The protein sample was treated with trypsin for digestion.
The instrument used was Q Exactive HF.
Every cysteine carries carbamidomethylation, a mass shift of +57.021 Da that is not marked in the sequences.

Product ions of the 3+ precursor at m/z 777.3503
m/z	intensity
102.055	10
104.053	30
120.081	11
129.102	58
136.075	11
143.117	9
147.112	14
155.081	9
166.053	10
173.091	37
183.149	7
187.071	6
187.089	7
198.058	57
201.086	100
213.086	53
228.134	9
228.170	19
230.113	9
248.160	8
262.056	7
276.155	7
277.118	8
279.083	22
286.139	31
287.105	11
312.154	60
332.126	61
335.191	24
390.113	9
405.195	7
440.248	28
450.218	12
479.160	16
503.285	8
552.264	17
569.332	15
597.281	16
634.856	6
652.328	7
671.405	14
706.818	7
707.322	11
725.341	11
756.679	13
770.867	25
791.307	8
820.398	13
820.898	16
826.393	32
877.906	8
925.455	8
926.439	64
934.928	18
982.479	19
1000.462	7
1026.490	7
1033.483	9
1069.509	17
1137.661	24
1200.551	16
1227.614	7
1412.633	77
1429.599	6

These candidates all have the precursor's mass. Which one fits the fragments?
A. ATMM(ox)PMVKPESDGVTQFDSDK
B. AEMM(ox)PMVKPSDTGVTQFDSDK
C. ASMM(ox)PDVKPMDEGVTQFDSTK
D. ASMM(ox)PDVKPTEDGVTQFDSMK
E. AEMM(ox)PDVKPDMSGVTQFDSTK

Option E. Ion types: b and y; matched: 3 for A, 6 for B, 9 for C, 1 for D and 20 for E.

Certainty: very strong
What each peak is: 201.086 b2, 1412.633 y13, 926.439 y17^2+, 332.126 b3, 312.154 internal PDV, 129.102 y1-H2O, 213.086 internal PD, 173.091 a2, 826.393 y7, 104.053 imm(M), 440.248 internal PDVK, 770.867 y14^2+, 335.191 y3, 279.083 internal MM(ox), 228.170 internal VK, 982.479 y9, 1069.509 y10, 479.160 b4, 820.898 y15^2+ isotope, 597.281 y5, 1200.551 y11, 147.112 y1, 820.398 y15^2+, 450.218 y4, 120.081 imm(F), 707.322 y13^2+ isotope, 725.341 y6, 102.055 imm(E), 230.113 internal TQ, 248.160 y2, 925.455 y8, 877.906 y16^2+, 652.328 internal PDVKPD, 706.818 y13^2+